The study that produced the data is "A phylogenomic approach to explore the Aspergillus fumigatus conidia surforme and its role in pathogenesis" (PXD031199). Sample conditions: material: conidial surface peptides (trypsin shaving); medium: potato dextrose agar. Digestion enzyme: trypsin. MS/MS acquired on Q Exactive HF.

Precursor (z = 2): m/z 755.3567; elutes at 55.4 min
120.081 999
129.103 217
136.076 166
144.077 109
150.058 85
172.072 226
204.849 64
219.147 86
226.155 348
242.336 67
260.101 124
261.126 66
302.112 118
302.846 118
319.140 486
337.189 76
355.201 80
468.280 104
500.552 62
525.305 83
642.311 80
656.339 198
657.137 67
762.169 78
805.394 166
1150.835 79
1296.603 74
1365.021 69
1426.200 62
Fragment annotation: 150.06 = y1 +M | 805.39 = y7 | 172.07 = b2 +NG | 319.14 = b3 +F | 302.11 = b3-17 | 144.08 = a2 | 226.16 = internal PK | 337.19 = internal PKE-18 | 355.20 = internal PKE | 468.28 = internal PKEL | 525.31 = internal PKELG | 656.34 = internal PKELGM | 120.08 = immonium F
Peptide candidates:
1) NGFVESAPKELGMM [0.80]
Observed mass: 1508.699 Da